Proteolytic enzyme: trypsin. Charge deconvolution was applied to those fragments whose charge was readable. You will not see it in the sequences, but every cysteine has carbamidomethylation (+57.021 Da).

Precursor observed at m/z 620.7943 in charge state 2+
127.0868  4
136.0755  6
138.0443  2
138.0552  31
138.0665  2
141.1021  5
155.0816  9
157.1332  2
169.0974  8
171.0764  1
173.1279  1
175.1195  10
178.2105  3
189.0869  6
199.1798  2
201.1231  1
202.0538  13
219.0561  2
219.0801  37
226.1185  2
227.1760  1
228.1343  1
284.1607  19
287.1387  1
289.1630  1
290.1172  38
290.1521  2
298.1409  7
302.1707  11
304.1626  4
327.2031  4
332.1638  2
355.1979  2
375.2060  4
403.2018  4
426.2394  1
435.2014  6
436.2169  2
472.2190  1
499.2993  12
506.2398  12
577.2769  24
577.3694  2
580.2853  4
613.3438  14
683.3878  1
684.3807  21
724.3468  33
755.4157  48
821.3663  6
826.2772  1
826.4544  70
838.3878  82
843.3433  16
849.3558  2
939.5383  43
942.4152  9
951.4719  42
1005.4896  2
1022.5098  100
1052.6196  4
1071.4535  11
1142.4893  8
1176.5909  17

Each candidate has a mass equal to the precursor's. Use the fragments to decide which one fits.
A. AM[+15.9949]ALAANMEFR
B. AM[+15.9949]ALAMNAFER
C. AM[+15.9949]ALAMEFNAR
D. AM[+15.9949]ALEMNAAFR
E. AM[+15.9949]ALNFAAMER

E, i.e. AM[+15.9949]ALNFAAMER.

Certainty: 99%
Explained peaks: y9 = 1022.5098, y7 = 838.3878, y8 = 951.4719, b3 = 290.1172, b2 = 219.0801, y6 = 724.3468, y5 = 577.2769, y4 = 506.2398, y1 = 175.1195, b2-CH4SO = 155.0816, y7-NH3 = 821.3663, y3 = 435.2014, y2 = 304.1626, a4 = 375.2060, b4 = 403.2018, internal FAA = 290.1521, internal M[+15.9949]AL = 332.1638, b3-CH4SO = 226.1185, y9-NH3 = 1005.4896, internal LN = 228.1343, y2-NH3 = 287.1387